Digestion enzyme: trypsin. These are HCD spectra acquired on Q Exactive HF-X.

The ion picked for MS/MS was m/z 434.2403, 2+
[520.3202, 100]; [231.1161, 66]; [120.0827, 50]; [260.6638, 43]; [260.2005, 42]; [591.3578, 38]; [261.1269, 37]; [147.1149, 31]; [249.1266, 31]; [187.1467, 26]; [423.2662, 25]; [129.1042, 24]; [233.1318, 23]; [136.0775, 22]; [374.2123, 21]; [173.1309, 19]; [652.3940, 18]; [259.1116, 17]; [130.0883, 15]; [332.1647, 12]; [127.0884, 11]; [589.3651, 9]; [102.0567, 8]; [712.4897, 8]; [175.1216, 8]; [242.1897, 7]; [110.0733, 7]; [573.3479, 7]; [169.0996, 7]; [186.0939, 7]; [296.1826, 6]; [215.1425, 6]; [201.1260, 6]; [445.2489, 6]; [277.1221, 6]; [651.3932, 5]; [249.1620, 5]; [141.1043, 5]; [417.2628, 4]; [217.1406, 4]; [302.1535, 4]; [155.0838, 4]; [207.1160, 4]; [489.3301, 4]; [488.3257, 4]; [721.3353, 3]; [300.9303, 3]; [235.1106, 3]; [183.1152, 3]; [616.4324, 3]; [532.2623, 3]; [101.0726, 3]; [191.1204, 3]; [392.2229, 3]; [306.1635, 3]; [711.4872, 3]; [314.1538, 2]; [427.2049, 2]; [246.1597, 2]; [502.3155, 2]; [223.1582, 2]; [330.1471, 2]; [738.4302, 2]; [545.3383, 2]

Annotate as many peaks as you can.
102.06 -> a1, 120.08 -> immonium F, 129.10 -> y1-H2O, 130.09 -> y1-NH3, 136.08 -> immonium Y, 141.10 -> internal AP-CO, 147.11 -> y1, 169.10 -> internal AP, 233.13 -> internal PY-CO, 242.19 -> y2-H2O, 249.13 -> a2, 259.11 -> b2-H2O, 260.20 -> y2, 260.66 -> y4++, 261.13 -> internal PY, 277.12 -> b2, 296.18 -> y5++, 330.15 -> b3-H2O, 332.16 -> internal APY, 374.21 -> internal PYL, 423.27 -> y3, 427.20 -> b4-H2O, 445.25 -> internal APYL, 520.32 -> y4, 591.36 -> y5, 738.43 -> y6

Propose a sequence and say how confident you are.
EFAPYLK
How sure: 0.99

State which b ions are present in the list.
b2.